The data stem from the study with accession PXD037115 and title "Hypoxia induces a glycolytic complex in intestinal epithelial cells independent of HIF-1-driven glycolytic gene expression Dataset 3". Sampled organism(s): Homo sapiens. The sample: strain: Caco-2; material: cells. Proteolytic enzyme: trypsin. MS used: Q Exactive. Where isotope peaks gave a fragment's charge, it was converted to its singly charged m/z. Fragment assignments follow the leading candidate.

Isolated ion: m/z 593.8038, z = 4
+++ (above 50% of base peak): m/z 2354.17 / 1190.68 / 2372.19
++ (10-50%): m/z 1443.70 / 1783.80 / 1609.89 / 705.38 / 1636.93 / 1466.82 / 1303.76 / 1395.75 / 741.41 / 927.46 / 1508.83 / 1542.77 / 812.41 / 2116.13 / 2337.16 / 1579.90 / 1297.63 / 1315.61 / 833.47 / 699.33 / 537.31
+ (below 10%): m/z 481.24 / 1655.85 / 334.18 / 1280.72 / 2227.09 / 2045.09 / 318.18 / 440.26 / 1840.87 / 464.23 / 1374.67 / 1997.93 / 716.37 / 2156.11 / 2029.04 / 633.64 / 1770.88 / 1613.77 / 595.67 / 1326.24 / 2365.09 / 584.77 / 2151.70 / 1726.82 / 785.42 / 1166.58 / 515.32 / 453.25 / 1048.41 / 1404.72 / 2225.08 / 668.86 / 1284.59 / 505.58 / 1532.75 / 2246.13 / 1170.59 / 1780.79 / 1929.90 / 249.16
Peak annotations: 249.16 = y5-H2O++, 515.32 = y5, 668.86 = b11++, 699.33 = b6-H2O, 812.41 = b7-H2O, 1443.70 = y12, 1542.77 = y13, 1655.85 = y14, 1770.88 = y15, 1997.93 = b17-H2O, 2156.11 = y18, 2372.19 = parent
Rank 1: ESKKEDLVFIFWAPESAPLK, carrying a potassium ion in place of a proton (+37.956 Da) at an undetermined site 0.40
Precursor neutral mass: 2371.186 Da